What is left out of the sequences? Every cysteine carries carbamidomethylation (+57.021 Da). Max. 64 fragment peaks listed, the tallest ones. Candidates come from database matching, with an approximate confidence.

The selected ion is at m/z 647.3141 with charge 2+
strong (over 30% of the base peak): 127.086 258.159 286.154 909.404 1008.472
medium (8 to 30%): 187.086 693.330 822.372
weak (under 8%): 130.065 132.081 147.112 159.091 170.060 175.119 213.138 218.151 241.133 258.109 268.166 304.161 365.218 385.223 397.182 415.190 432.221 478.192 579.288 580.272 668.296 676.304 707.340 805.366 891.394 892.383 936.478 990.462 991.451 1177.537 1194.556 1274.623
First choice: VWVSENFQER
How sure: high
Other possibilities: nothing close
Intensity explained: 82%
Cleavages seen: 9 of 9
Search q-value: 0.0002
Order not fixed by the main ion series: none
Annotation: 159.091 [W immonium], 175.119 [y1], 258.109 [internal QE], 258.159 [a2], 286.154 [b2], 304.161 [y2], 385.223 [b3], 415.190 [y3-NH3], 432.221 [y3], 478.192 [internal SENF], 579.288 [y4], 676.304 [y5-NH3], 693.330 [y5], 822.372 [y6], 891.394 [y7-H2O], 892.383 [y7-NH3], 909.404 [y7], 990.462 [b8], 991.451 [y8-NH3], 1008.472 [y8], 1194.556 [y9]

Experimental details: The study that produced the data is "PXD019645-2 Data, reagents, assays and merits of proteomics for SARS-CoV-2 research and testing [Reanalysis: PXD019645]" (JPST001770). Digestion protease: trypsin. The instrument used was Orbitrap Fusion Lumos.